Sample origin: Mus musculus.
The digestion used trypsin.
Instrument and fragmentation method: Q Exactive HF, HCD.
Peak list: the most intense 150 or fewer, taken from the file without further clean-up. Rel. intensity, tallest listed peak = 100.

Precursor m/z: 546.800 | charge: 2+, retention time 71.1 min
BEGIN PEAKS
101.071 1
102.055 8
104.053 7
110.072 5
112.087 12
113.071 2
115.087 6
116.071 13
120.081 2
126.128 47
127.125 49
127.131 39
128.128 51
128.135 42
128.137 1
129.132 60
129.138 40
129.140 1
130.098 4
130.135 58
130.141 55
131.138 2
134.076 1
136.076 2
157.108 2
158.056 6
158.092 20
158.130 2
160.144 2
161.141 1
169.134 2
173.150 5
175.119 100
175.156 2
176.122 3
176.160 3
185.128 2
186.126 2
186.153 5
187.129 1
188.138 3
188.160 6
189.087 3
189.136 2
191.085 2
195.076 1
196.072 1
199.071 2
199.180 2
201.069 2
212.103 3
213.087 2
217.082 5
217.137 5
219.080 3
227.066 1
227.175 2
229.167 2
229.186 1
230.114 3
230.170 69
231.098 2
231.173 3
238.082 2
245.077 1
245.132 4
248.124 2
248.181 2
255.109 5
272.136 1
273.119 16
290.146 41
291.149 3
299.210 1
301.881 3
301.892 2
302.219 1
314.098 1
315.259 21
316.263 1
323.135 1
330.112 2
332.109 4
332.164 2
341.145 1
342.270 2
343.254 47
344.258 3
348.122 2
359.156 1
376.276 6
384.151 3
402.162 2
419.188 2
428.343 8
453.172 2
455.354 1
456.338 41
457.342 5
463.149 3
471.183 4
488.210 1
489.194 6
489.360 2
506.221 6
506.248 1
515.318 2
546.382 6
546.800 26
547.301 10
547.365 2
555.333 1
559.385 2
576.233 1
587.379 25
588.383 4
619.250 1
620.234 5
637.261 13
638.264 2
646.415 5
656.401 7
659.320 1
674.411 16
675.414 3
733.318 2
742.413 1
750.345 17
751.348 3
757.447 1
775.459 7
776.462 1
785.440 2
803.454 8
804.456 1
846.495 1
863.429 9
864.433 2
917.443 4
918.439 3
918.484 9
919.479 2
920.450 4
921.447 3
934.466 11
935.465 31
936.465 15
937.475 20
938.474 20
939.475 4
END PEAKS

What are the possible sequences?
(tmt)-LIMSEDR (confidence 99%)

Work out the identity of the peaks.
175.119 -> y1, 230.170 -> intact tag, 129.132 -> reporter ion, 130.135 -> reporter ion, 130.141 -> reporter ion, 128.128 -> reporter ion, 127.125 -> reporter ion, 126.128 -> reporter ion, 343.254 -> b1, 128.135 -> reporter ion, 290.146 -> y2, 456.338 -> b2, 129.138 -> reporter ion, 127.131 -> reporter ion, 546.800 -> prec++, 587.379 -> b3, 315.259 -> a1, 158.092 -> y1-NH3, 750.345 -> y6, 273.119 -> y2-NH3, 674.411 -> b4, 637.261 -> y5, 112.087 -> imm(R-NH3), 547.301 -> prec++ M+1, 918.484 -> b6, 102.055 -> imm(E), 803.454 -> b5, 428.343 -> a2, 656.401 -> b4-H2O, 104.053 -> imm(M), 775.459 -> a5, 489.194 -> y4-NH3, 506.221 -> y4, 217.082 -> internal-SE, 620.234 -> y5-NH3, 217.137 -> internal-IM-CO, 646.415 -> a4, 457.342 -> b2 M+1, 332.109 -> internal-SED, 245.132 -> internal-IM, 588.383 -> b3 M+1, 463.149 -> internal-MSED, 675.414 -> b4 M+1, 219.080 -> internal-MS, 231.173 -> intact tag M+1, 344.258 -> b1 M+1, 751.348 -> y6 M+1, 189.087 -> internal-SE-CO, 291.149 -> y2 M+1, 176.122 -> y1 M+1, 402.162 -> y3-NH3, 201.069 -> internal-MS-H2O, 559.385 -> a3, 785.440 -> b5-H2O, 157.108 -> y1-H2O, 199.071 -> internal-SE-H2O, 330.112 -> internal-MSE-H2O, 348.122 -> internal-MSE, 332.164 -> internal-IMS, 638.264 -> y5 M+1, 419.188 -> y3, 733.318 -> y6-NH3, 191.085 -> internal-MS-CO, 131.138 -> reporter ion, 804.456 -> b5 M+1, 245.077 -> internal-ED, 227.066 -> internal-ED-H2O, 272.136 -> y2-H2O, 314.098 -> internal-SED-H2O, 776.462 -> a5 M+1, 619.250 -> y5-H2O, 488.210 -> y4-H2O, 316.263 -> a1 M+1, 128.137 -> reporter ion, 129.140 -> reporter ion

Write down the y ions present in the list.
y1, y2, y3, y4, y5 and y6.

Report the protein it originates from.
Trifunctional enzyme subunit beta, mitochondrial (Hadhb, Q99JY0), residues 320 to 326.

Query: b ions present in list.
b1, b2, b3, b4, b5 and b6.